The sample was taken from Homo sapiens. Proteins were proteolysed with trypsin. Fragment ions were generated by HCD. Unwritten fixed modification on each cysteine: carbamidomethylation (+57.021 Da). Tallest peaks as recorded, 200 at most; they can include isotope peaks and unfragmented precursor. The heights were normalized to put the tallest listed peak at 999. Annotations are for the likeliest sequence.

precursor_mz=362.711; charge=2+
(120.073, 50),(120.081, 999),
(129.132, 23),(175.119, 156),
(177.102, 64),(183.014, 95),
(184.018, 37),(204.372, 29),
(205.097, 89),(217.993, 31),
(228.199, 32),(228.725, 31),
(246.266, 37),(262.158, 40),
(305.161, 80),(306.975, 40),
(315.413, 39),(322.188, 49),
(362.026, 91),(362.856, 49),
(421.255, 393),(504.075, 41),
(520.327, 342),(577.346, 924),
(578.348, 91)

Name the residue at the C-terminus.
R, arginine.

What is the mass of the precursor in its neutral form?
723.407 Da [(m/z − 1.00728) × 2].

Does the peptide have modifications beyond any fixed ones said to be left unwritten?
No modifications to list.

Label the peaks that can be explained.
120.081 → F immonium
175.119 → y1
177.102 → a2
205.097 → b2
305.161 → y2-NH3
322.188 → y2
421.255 → y3
520.327 → y4
577.346 → y5
578.348 → y5 iso1

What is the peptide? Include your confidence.
FGVVFR
Confidence: almost certain, 99%

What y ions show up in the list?
y1, y2, y3, y4 and y5.

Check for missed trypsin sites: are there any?
Zero missed sites.